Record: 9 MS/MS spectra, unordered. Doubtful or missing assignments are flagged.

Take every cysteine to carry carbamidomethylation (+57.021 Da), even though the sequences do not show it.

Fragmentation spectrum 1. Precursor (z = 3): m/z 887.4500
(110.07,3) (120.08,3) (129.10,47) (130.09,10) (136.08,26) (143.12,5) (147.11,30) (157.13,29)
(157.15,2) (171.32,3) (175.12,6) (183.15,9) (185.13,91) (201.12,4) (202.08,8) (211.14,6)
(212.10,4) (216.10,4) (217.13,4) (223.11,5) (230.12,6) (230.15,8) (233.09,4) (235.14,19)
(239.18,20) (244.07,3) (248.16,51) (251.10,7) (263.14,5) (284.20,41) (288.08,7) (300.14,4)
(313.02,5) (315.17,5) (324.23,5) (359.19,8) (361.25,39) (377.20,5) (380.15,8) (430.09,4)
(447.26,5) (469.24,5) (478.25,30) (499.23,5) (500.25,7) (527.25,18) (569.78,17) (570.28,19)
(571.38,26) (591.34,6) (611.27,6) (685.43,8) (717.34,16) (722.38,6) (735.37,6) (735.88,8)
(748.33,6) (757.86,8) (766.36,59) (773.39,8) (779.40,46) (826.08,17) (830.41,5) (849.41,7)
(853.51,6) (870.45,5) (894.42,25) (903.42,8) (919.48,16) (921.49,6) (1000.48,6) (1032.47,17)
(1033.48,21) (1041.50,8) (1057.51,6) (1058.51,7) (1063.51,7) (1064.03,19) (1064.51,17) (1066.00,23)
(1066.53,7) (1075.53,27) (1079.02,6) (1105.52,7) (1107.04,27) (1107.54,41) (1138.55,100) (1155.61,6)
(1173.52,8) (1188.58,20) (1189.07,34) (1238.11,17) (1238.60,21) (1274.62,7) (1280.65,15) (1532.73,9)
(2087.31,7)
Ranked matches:
1. VTSVKDAKIAVYSCPFDGMITETK (90%)
Modifications: only the fixed ones
Matched intensity: 36%
Organism: Homo sapiens
Peak annotations:
m/z 1138.55: y10
m/z 248.16: y2
m/z 129.10: y1-H2O
m/z 779.40: y7
m/z 284.20: IAV internal
m/z 478.25: y4
m/z 147.11: y1
m/z 136.08: immonium Y
m/z 894.42: y8
m/z 570.28: y10^2 13C
m/z 569.78: y10^2
m/z 1064.51: y19-H2O^2
m/z 130.09: y1-NH3
m/z 359.19: y3-H2O
m/z 230.15: y2-H2O
m/z 1041.50: y9
m/z 591.34: y5
m/z 722.38: y6
m/z 377.20: y3
m/z 447.26: IAVY internal
m/z 315.17: KDA internal
m/z 201.12: b2
m/z 120.08: immonium F

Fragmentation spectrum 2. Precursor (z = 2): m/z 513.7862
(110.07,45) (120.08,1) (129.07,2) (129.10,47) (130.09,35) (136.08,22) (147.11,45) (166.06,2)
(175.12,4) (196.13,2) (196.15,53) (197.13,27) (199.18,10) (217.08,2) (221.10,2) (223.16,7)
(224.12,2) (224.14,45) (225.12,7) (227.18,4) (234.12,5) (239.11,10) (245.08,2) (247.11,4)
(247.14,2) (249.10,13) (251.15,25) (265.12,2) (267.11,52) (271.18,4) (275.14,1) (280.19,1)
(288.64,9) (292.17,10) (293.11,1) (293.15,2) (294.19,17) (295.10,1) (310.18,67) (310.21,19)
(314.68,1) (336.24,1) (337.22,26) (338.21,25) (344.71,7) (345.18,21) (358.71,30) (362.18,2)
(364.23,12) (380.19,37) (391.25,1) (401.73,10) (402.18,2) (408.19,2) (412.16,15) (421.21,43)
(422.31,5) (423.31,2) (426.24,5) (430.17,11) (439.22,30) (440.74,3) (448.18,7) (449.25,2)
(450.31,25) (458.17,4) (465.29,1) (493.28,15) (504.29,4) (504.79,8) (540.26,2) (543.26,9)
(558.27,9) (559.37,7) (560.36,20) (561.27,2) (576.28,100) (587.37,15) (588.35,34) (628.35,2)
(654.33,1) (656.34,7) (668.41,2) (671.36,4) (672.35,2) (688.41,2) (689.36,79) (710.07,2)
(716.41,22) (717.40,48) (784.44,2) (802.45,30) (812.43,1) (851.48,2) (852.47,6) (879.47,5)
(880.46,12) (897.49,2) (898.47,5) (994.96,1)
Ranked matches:
1. [Gln->pyro-Glu]-QLILHEYK (99%)
Modifications: cyclisation to pyroglutamate on the N-terminus
Matched intensity: 74%
Organism: Homo sapiens
Peak annotations:
m/z 576.28: y4
m/z 689.36: y5
m/z 310.18: y2
m/z 267.11: HE internal
m/z 717.40: b6
m/z 129.10: y1-H2O
m/z 147.11: y1
m/z 110.07: immonium H
m/z 421.21: y3-H2O
m/z 380.19: LHE internal
m/z 130.09: y1-NH3
m/z 588.35: b5
m/z 439.22: y3
m/z 802.45: y6
m/z 197.13: a2
m/z 251.15: LH internal
m/z 338.21: b3
m/z 136.08: immonium Y
m/z 345.18: y5^2
m/z 560.36: a5
m/z 310.21: a3
m/z 412.16: HEY-H2O internal
m/z 493.28: ILHE internal
m/z 249.10: HE-H2O internal
m/z 364.23: ILH internal
m/z 880.46: b7
m/z 430.17: HEY internal
m/z 239.11: HE-CO internal
m/z 401.73: y6^2
m/z 292.17: y2-H2O
m/z 199.18: LI-CO internal
m/z 543.26: LHEY internal
m/z 558.27: y4-H2O
m/z 288.64: y4^2
m/z 504.79: p-H2O^2
m/z 225.12: b2
m/z 223.16: LH-CO internal
m/z 852.47: a7
m/z 671.36: y5-H2O
m/z 227.18: LI internal
m/z 440.74: b7^2
m/z 265.12: EY-CO internal
m/z 784.44: y6-H2O
m/z 293.15: y2-NH3
m/z 362.18: LHE-H2O internal
m/z 293.11: EY internal

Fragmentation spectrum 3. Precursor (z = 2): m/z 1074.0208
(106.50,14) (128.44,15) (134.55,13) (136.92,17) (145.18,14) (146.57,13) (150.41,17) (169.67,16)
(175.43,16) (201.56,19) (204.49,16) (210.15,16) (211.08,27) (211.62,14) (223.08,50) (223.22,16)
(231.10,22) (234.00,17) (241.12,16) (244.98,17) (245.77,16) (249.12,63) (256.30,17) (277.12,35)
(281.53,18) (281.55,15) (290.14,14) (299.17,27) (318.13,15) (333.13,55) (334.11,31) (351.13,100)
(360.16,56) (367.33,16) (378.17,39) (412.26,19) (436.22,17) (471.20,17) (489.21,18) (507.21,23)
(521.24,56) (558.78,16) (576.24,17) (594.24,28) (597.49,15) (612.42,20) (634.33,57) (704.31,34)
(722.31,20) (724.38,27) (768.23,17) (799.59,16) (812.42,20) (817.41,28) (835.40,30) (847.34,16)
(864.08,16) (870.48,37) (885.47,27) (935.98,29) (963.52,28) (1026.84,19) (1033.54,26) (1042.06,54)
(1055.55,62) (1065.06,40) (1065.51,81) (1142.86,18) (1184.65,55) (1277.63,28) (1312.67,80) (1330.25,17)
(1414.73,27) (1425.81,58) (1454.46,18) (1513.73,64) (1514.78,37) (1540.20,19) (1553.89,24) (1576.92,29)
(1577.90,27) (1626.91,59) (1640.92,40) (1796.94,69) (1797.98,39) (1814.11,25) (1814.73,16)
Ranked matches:
1. EFTESQLQEGKHVIGLQM[Oxidation]G (99%)
Modifications: oxidation on M18
Matched intensity: 47%
Organism: Homo sapiens
Peak annotations:
m/z 351.13: y3
m/z 1065.51: p-NH3^2
m/z 1312.67: y12
m/z 1796.94: b16
m/z 1513.73: b13
m/z 249.12: a2
m/z 1055.55: y10
m/z 634.33: y6
m/z 521.24: y5
m/z 360.16: b3-H2O
m/z 333.13: y3-H2O
m/z 223.08: y2
m/z 378.17: b3
m/z 277.12: b2
m/z 704.31: b6-H2O
m/z 334.11: y3-NH3
m/z 835.40: b7
m/z 935.98: y17^2
m/z 1277.63: b11
m/z 594.24: b5
m/z 299.17: GLQ internal
m/z 507.21: b4
m/z 812.42: y15-NH3^2
m/z 722.31: b6
m/z 412.26: IGLQ internal
m/z 489.21: b4-H2O
m/z 576.24: b5-H2O
m/z 318.13: TES internal

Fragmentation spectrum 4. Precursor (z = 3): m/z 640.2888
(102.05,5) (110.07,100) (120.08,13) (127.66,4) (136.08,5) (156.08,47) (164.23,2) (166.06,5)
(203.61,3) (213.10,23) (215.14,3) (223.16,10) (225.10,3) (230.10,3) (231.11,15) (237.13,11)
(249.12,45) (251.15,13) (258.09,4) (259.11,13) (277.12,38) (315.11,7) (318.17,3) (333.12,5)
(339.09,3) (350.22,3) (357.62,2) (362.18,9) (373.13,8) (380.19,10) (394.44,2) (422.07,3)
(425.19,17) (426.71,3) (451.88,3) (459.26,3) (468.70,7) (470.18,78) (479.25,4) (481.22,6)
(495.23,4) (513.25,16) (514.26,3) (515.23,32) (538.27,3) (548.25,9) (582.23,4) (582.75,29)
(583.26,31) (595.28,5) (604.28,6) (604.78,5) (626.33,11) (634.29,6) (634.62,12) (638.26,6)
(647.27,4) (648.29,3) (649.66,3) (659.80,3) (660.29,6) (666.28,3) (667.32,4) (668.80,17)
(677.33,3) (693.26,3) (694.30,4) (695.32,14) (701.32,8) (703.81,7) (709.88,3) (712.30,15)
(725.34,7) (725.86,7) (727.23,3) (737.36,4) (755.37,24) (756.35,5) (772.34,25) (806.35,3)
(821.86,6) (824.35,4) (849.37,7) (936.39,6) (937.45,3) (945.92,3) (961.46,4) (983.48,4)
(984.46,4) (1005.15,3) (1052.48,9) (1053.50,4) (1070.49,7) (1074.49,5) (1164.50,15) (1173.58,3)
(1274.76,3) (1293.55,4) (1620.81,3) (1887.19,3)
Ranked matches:
1. [Acetyl]-SFVHLEPMSHELPCGH (99%)
Modifications: acetylation on the N-terminus
Matched intensity: 81%
Organism: Homo sapiens
Peak annotations:
m/z 110.07: immonium H
m/z 470.18: y4
m/z 156.08: y1
m/z 249.12: a2
m/z 277.12: b2
m/z 515.23: y13^3
m/z 583.26: y5
m/z 582.75: y10^2
m/z 772.34: y13^2
m/z 755.37: b6
m/z 213.10: y2
m/z 668.80: b11^2
m/z 425.19: y7^2
m/z 513.25: b4
m/z 1164.50: y10
m/z 712.30: y6
m/z 695.32: PMSHEL internal
m/z 120.08: immonium F
m/z 259.11: b2-H2O
m/z 251.15: HL internal
m/z 634.62: p-NH3^3
m/z 626.33: b5
m/z 237.13: VH internal
m/z 380.19: HLE internal
m/z 223.16: HL-CO internal
m/z 362.18: HLE-H2O internal
m/z 548.25: y14^3
m/z 1052.48: b9-H2O
m/z 373.13: y3
m/z 1070.49: b9
m/z 703.81: y12^2
m/z 849.37: y7
m/z 315.11: PCG internal
m/z 725.34: b12^2
m/z 468.70: y8^2
m/z 604.28: b10^2
m/z 634.29: p-H2O^3
m/z 936.39: y8
m/z 638.26: y11-H2O^2
m/z 595.28: b10-H2O^2
m/z 102.05: a1
m/z 737.36: b6-H2O
m/z 983.48: b8
m/z 647.27: y11^2
m/z 694.30: y6-H2O
m/z 582.23: PMSHE internal
m/z 495.23: b4-H2O
m/z 258.09: PC internal
m/z 225.10: SH internal
m/z 350.22: VHL internal
m/z 659.80: b11-H2O^2
m/z 230.10: PC-CO internal

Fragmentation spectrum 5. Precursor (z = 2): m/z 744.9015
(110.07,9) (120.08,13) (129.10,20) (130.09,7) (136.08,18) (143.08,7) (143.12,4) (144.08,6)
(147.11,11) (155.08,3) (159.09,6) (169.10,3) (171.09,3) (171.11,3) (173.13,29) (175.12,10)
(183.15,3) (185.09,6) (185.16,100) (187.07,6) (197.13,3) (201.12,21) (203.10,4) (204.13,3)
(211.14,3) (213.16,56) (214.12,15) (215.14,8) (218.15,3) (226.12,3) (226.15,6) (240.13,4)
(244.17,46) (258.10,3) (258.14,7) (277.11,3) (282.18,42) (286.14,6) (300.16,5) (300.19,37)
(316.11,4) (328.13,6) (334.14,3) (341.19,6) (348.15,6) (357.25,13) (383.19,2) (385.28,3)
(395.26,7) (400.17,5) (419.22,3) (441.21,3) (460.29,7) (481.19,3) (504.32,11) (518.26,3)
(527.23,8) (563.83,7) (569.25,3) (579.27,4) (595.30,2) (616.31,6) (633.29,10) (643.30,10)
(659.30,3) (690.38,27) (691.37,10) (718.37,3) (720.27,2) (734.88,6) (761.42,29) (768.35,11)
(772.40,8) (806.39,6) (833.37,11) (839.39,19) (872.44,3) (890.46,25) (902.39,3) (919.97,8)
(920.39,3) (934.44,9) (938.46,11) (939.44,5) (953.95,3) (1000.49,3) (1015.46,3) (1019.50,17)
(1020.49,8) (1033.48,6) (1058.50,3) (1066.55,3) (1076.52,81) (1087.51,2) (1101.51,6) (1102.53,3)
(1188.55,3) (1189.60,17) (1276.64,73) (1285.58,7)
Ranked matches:
1. VISLGEEAGEFLPK (99%)
Modifications: none
Matched intensity: 66%
Organism: Homo sapiens
Peak annotations:
m/z 185.16: a2
m/z 1076.52: y10
m/z 1276.64: y12
m/z 213.16: b2
m/z 244.17: y2
m/z 282.18: b3-H2O
m/z 300.19: b3
m/z 173.13: IS-CO internal
m/z 761.42: y7
m/z 690.38: y6
m/z 890.46: y8
m/z 201.12: IS internal
m/z 129.10: y1-H2O
m/z 1189.60: y11
m/z 1019.50: y9
m/z 357.25: y3
m/z 120.08: immonium F
m/z 147.11: y1
m/z 504.32: y4
m/z 395.26: b4-H2O
m/z 258.14: SLG internal
m/z 130.09: y1-NH3
m/z 226.15: y2-H2O
m/z 187.07: GE internal
m/z 300.16: LGE internal
m/z 240.13: SLG-H2O internal
m/z 316.11: GEE internal
m/z 143.12: LG-CO internal
m/z 334.14: GEF internal
m/z 1058.50: y10-H2O
m/z 171.11: LG internal
m/z 211.14: LP internal
m/z 183.15: LP-CO internal
m/z 277.11: EF internal
m/z 595.30: y11^2

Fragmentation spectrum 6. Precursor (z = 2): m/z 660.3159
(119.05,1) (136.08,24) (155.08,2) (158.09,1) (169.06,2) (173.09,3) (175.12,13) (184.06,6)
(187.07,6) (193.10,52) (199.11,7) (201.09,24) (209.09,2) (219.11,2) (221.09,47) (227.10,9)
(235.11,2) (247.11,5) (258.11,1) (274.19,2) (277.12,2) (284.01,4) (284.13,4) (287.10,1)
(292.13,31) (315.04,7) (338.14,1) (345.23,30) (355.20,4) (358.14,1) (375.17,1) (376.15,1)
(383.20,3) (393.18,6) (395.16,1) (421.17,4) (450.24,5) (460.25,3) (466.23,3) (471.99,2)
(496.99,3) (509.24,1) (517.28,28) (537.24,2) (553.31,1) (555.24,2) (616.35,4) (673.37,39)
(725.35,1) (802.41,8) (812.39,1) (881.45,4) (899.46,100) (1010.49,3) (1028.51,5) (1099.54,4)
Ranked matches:
1. GYAEPEGVGDAVR (99%)
Modifications: none
Matched intensity: 90%
Organism: Homo sapiens
Peak annotations:
m/z 899.46: y9
m/z 193.10: a2
m/z 221.09: b2
m/z 673.37: y7
m/z 292.13: b3
m/z 345.23: y3
m/z 517.28: y5
m/z 201.09: AE internal
m/z 136.08: immonium Y
m/z 175.12: y1
m/z 227.10: EP internal
m/z 802.41: y8
m/z 199.11: EP-CO internal
m/z 393.18: a4
m/z 187.07: EG internal
m/z 450.24: y9^2
m/z 1028.51: y10
m/z 616.35: y6
m/z 1099.54: y11
m/z 881.45: y9-H2O
m/z 421.17: b4
m/z 284.13: PEG internal
m/z 173.09: AE-CO internal
m/z 460.25: y4
m/z 1010.49: y10-H2O
m/z 383.20: PEGV internal
m/z 209.09: EP-H2O internal
m/z 274.19: y2
m/z 235.11: YA internal
m/z 555.24: PEGVGD internal
m/z 169.06: EG-H2O internal
m/z 158.09: y1-NH3

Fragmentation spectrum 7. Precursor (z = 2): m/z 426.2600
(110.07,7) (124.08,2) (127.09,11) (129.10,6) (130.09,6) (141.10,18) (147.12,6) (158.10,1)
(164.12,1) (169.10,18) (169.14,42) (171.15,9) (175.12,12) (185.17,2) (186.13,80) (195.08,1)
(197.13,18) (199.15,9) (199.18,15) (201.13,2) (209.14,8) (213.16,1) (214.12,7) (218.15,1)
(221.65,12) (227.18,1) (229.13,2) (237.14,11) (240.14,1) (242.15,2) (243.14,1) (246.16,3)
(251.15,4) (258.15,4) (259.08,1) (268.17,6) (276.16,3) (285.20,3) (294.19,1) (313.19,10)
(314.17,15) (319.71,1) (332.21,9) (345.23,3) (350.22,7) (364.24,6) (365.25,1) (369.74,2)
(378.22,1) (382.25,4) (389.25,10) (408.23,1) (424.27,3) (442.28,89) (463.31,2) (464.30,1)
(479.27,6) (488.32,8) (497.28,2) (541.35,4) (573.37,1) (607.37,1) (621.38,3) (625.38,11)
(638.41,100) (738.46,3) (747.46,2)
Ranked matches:
1. NVPVPVAR (99%)
Modifications: none
Matched intensity: 61%
Organism: Homo sapiens
Peak annotations:
m/z 638.41: y6
m/z 442.28: y4
m/z 186.13: a2
m/z 169.14: VP-CO internal
m/z 197.13: VP internal
m/z 221.65: y4^2
m/z 175.12: y1
m/z 214.12: b2
m/z 268.17: PVA internal
m/z 541.35: y5
m/z 621.38: y6-NH3
m/z 246.16: y2
m/z 345.23: y3
m/z 424.27: y4-H2O
m/z 229.13: y2-NH3
m/z 319.71: y6^2
m/z 464.30: PVPVA internal
m/z 158.10: y1-NH3
m/z 294.19: PVP internal

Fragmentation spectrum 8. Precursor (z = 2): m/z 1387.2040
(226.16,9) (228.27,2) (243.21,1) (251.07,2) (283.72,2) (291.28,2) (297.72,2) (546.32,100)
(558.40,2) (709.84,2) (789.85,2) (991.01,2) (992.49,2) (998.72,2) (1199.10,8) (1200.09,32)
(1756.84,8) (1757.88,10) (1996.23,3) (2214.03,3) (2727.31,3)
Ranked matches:
1. [Acetyl]-RYVVKESLDQWKVLFMYVYHQ (60%)
Peak annotations:
m/z 1756.84: y13

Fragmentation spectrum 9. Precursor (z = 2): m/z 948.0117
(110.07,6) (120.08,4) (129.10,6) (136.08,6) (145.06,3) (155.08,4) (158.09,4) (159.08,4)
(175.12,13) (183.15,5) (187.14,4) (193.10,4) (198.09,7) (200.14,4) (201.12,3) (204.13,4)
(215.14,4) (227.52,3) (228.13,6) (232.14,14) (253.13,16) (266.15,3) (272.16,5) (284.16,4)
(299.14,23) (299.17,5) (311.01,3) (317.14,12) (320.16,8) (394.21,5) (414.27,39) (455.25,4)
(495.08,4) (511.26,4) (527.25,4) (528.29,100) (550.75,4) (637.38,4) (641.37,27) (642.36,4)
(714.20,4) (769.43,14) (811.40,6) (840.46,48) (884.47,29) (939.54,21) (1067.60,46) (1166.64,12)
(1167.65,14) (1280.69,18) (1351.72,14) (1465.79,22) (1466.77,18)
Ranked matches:
1. GSATINANVQVAQLPAQGR (99%)
Modifications: none
Matched intensity: 68%
Organism: Homo sapiens
Peak annotations:
m/z 528.29: y5
m/z 840.46: y8
m/z 1067.60: y10
m/z 641.37: y6
m/z 299.14: b4-H2O
m/z 1465.79: y14
m/z 939.54: y9
m/z 1280.69: y12
m/z 1351.72: y13
m/z 769.43: y7
m/z 232.14: y2
m/z 1167.65: y11 13C
m/z 175.12: y1
m/z 317.14: b4
m/z 1166.64: y11
m/z 198.09: b3-H2O
m/z 811.40: b9-NH3
m/z 228.13: IN internal
m/z 511.26: y5-NH3
m/z 158.09: y1-NH3
m/z 527.25: b6-NH3
m/z 187.14: TI-CO internal
m/z 159.08: SA internal
m/z 215.14: TI internal
m/z 145.06: b2

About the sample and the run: Sample from Homo sapiens. Fragmentation type: HCD.